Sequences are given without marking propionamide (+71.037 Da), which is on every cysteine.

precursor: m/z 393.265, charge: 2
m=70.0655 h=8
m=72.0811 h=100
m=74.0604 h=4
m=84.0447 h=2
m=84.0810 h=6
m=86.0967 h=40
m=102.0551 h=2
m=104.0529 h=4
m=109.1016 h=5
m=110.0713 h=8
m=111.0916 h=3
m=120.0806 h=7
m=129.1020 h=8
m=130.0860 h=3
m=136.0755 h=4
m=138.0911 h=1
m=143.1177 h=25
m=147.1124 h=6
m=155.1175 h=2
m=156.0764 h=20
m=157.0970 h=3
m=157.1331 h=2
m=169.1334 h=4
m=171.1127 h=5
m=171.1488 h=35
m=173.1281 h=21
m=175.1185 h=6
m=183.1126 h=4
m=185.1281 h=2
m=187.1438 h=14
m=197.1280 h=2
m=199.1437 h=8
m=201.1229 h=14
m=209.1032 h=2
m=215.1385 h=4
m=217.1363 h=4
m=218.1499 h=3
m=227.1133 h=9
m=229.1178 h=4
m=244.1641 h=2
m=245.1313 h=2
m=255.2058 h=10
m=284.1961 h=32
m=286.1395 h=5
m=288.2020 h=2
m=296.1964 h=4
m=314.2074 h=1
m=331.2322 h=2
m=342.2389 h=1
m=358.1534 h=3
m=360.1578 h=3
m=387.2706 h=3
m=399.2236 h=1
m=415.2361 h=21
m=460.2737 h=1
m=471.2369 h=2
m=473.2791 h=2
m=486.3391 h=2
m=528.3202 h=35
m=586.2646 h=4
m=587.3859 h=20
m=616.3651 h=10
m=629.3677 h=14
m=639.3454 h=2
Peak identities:
y(1)+: 175.1185
y(3)+: 387.2706
y(4)+: 486.3391
y(5)+: 587.3859
b(2)+: 199.1437
a(2)+: 171.1488
int. TVL-H2O: 296.1964
int. TVL: 314.2074
V immonium: 72.0811
T immonium: 74.0604
L/I immonium: 86.0967
Assignment: VVTVLVR (prob. 90%)
PTMs: none | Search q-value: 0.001 | Source protein: Dopamine beta-hydroxylase (DBH, P09172) | Position in protein: 420-426 | Taxon: Homo sapiens | Precursor neutral mass: 784.515 Da | Residues the ladder does not order: L5-V6

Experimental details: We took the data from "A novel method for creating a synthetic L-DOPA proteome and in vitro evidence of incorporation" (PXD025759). Sample species: Homo sapiens. Proof-of-concept study creating L-DOPA-containing peptides by enzymatic tyrosinase conversion of a whole-proteome digest, to support detection of L-DOPA misincorporation into proteins. A pooled digest of untreated SH-SY5Y neuroblastoma cells was analysed unconverted and after tyrosinase conversion at three enzyme-to-peptide ratios. Experimental condition: strain: SH-SY5Y; material: cell lysate tryptic digest (pooled, untreated cells); treatment: none (unconverted control digest); dose: none. Digested with trypsin. Acquired on Q Exactive.